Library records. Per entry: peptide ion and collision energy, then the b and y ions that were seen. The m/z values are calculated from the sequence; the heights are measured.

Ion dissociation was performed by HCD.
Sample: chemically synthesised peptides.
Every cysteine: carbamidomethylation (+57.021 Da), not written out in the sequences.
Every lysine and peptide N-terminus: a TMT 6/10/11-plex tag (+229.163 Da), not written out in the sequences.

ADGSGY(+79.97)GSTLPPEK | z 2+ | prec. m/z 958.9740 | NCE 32
(1616.74 1) y13
(1541.67 2) b13
(1501.71 6) y12
(1444.69 1) y11
(1357.66 1) y10
(1218.52 18) b10
(1105.44 4) b9
(1057.61 3) y8
(1004.39 2) b8
(913.56 3) y6
(860.34 4) b6
(812.51 6) y5
(699.42 100) y4
(617.31 3) b5
(602.37 11) y3
(560.29 5) b4
(505.32 1) y2
(473.26 3) b3
(416.23 33) b2
(376.28 20) y1
(301.21 8) b1

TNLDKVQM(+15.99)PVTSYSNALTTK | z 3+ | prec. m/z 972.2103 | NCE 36
(1510.83 23) y12
(1314.71 37) y10
(1257.76 25) b7
(1213.66 34) y9
(1129.70 18) b6
(1126.63 28) y8
(1121.63 5) y16++
(1112.59 7) b16++
(1030.63 13) b5
(1020.05 4) b14++
(963.57 55) y7
(895.00 5) b12++
(876.54 28) y6
(851.48 8) b11++
(800.96 22) b10++
(762.49 26) y5
(751.43 5) b9++
(702.90 40) b8++
(691.46 48) y4
(673.37 57) b4
(629.38 100) b7++
(578.37 77) y3
(565.35 31) b6++
(558.34 10) b3
(515.82 24) b5++
(477.32 46) y2
(445.26 11) b2
(376.28 66) y1
(331.22 16) b1

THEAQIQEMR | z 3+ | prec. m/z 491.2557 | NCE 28
(1004.48 3) y8
(909.50 3) b6
(875.44 21) y7
(804.40 33) y6
(796.42 16) b5
(676.34 59) y5
(668.36 29) b4
(597.32 15) b3
(583.80 10) b8++
(563.26 64) y4
(519.28 6) b7++
(468.28 42) b2
(455.25 18) b6++
(438.22 3) y7++
(435.20 18) y3
(402.71 3) y6++
(398.71 100) b5++
(338.68 6) y5++
(334.68 63) b4++
(331.22 4) b1
(306.16 29) y2
(299.16 75) b3++
(282.13 3) y4++
(234.64 17) b2++
(175.12 7) y1

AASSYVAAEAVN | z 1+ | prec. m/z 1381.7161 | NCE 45
(950.51 1) b8
(879.48 9) b7
(808.44 20) b6
(709.37 44) b5
(546.31 97) b4
(459.28 92) b3
(372.24 79) b2
(301.21 100) b1
(232.13 1) y2
(133.06 2) y1

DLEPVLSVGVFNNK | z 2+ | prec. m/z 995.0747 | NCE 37
(1644.95 1) y13
(1531.87 2) y12
(1402.83 18) y11
(1385.79 5) b11
(1305.77 2) y10
(1238.72 4) b10
(1206.70 9) y9
(1139.65 7) b9
(1093.62 17) y8
(1082.63 3) b8
(1006.59 9) y7
(983.56 9) b7
(907.52 28) y6
(896.53 15) b6
(850.50 6) y5
(783.45 24) b5
(751.43 25) y4
(684.38 16) b4
(604.36 20) y3
(587.32 100) b3
(490.32 16) y2
(458.28 37) b2
(376.28 18) y1
(345.20 60) b1

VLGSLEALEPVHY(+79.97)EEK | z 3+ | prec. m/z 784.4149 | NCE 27
(1337.79 4) b11
(1210.57 7) y7
(1141.67 23) b9
(1014.45 5) y5
(1012.62 3) b8
(1012.00 2) y15++
(955.46 2) y14++
(899.54 12) b7
(877.39 14) y4
(859.44 4) b13++
(828.50 10) b6
(762.37 10) y10++
(737.93 9) b12++
(726.85 5) y9++
(699.46 4) b5
(670.31 9) y8++
(634.36 7) y3
(605.79 100) y7++
(586.38 3) b4
(507.73 44) y5++
(505.32 6) y2
(499.34 2) b3
(442.32 4) b2
(376.28 9) y1
(329.24 9) b1

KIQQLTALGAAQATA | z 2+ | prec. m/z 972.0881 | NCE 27
(1553.98 8) b11
(1482.94 9) b10
(1411.90 6) b9
(1354.88 17) b8
(1241.80 15) b7
(1170.76 11) b6
(1069.71 9) b5
(956.63 6) b4
(927.56 34) b14++
(877.04 84) b13++
(874.46 1) y10
(841.52 100) b12++
(828.57 3) b3
(777.49 82) b11++
(773.42 2) y9
(741.97 77) b10++
(706.46 58) b9++
(702.38 3) y8
(700.51 5) b2
(677.94 51) b8++
(621.40 38) b7++
(589.29 4) y7
(587.43 6) b1
(532.27 1) y6
(461.24 3) y5
(390.20 7) y4
(262.14 2) y3
(191.10 3) y2

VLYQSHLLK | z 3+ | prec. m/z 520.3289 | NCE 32
(957.54 4) b6
(826.53 8) y5
(820.48 50) b5
(739.50 8) y4
(733.44 28) b4
(615.87 3) y8++
(605.39 19) b3
(602.44 67) y3
(592.36 5) b8++
(559.33 2) y7++
(535.81 20) b7++
(489.36 100) y2
(479.27 47) b6++
(442.32 16) b2
(413.77 5) y5++
(376.28 37) y1
(370.26 17) y4++
(329.24 5) b1

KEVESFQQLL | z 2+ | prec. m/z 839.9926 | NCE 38
(1434.80 2) b8
(1306.74 10) b7
(1178.68 8) b6
(1031.61 10) b5
(944.58 10) b4
(815.54 5) b3
(774.45 7) b9++
(717.90 67) b8++
(716.47 8) b2
(653.87 100) b7++
(589.84 32) b6++
(587.43 5) b1
(516.31 33) b5++
(501.30 1) y4
(245.19 6) y2
(132.10 5) y1

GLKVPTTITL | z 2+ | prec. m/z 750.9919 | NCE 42
(1155.75 4) b7
(1054.70 3) b6
(856.60 23) b4
(757.53 35) b3
(685.44 5) b9++
(645.38 2) y6
(634.92 16) b8++
(578.38 100) b7++
(527.85 96) b6++
(477.33 4) b5++
(400.28 19) b2
(287.19 14) b1
(233.15 27) y2
(132.10 7) y1

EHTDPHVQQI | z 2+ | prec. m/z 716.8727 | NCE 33
(1045.53 7) b7
(946.46 8) b6
(809.40 2) b5
(721.40 38) y6
(712.35 100) b4
(651.33 10) b9++
(624.35 2) y5
(597.32 2) b3
(587.30 14) b8++
(523.27 10) b7++
(496.27 2) b2
(487.29 2) y4
(473.73 22) b6++
(388.22 4) y3
(359.21 4) b1
(260.16 5) y2

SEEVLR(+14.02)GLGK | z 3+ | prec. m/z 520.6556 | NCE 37
(787.44 30) b5
(674.36 68) b4
(622.38 13) y9++
(603.40 100) y4
(592.85 4) b9++
(575.29 64) b3
(564.33 2) b8++
(557.86 24) y8++
(546.38 24) y3
(507.79 6) b7++
(493.34 43) y7++
(479.28 23) b6++
(446.24 21) b2
(443.81 4) y6++
(433.30 69) y2
(387.26 4) y5++
(376.28 11) y1
(317.20 11) b1
(273.69 1) y3++